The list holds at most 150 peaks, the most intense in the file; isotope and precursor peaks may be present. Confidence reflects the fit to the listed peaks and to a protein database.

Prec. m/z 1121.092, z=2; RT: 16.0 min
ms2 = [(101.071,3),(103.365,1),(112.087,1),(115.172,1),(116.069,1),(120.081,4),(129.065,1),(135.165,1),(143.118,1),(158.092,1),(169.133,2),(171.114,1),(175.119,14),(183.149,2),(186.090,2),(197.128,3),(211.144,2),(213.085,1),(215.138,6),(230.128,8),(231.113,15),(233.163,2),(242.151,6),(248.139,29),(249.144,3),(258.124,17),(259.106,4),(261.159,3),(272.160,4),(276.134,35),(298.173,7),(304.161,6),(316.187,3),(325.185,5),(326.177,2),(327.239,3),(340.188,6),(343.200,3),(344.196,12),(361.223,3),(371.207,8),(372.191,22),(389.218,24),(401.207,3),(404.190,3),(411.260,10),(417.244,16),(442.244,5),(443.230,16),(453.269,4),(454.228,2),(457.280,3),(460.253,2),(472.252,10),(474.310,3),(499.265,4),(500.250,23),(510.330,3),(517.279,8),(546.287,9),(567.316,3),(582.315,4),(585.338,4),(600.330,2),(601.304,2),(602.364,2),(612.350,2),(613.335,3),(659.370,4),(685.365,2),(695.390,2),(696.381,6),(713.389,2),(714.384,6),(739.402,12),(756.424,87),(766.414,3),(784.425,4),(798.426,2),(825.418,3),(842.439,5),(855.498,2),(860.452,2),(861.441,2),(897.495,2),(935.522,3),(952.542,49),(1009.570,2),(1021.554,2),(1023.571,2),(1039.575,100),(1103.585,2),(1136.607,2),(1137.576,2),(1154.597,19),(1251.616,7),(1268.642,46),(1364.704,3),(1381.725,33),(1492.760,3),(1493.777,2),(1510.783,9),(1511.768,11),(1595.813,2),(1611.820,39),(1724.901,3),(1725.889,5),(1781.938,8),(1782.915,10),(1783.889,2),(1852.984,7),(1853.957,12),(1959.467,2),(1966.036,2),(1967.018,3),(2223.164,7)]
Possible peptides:
1. QFIAGLTELNDSPVPLELER [99%]
Monoisotopic mass: 2240.1689 Da
Matched intensity: 79%
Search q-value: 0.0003
Residues the ladder does not order: Q1-F2
Fragment annotation: 101.071 (a1); 112.087 (R-17 immonium); 120.081 (F immonium); 129.065 (AG internal); 143.118 (GL-28 internal); 158.092 (y1-17); 169.133 (PV-28 internal); 171.114 (GL internal); 175.119 (y1); 183.149 (PL-28 internal); 197.128 (PV internal); 211.144 (PL internal); 215.138 (LT internal); 233.163 (FI-28 internal); 242.151 (IAG internal); 248.139 (a2); 249.144 (a2 iso1); 258.124 (b2-18); 259.106 (b2-17); 261.159 (FI internal); 272.160 (GLT internal); 276.134 (b2); 304.161 (y2); 340.188 (PLE internal); 361.223 (a3); 371.207 (b3-18); 372.191 (b3-17); 389.218 (b3); 417.244 (y3); 442.244 (b4-18); 443.230 (b4-17); 453.269 (PLEL internal); 460.253 (b4); 499.265 (b5-18); 500.250 (b5-17); 517.279 (b5); 546.287 (y4); 582.315 (PLELE internal); 612.350 (b6-18); 613.335 (b6-17); 659.370 (y5); 713.389 (b7-18); 714.384 (b7-17); 739.402 (y6-17); 756.424 (y6); 842.439 (b8-18); 855.498 (y7); 860.452 (b8); 935.522 (y8-17); 952.542 (y8); 1021.554 (y9-18); 1039.575 (y9); 1136.607 (y10-18); 1137.576 (y10-17); 1154.597 (y10); 1251.616 (y11-17); 1268.642 (y11); 1364.704 (y12-17); 1381.725 (y12); 1492.760 (y13-18); 1510.783 (y13); 1611.820 (y14); 1724.901 (y15); 1781.938 (y16); 1852.984 (y17); 1966.036 (y18)

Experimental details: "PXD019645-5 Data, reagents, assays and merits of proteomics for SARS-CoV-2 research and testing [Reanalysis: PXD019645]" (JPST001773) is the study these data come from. Digestion enzyme: trypsin. Run on Orbitrap Fusion Lumos.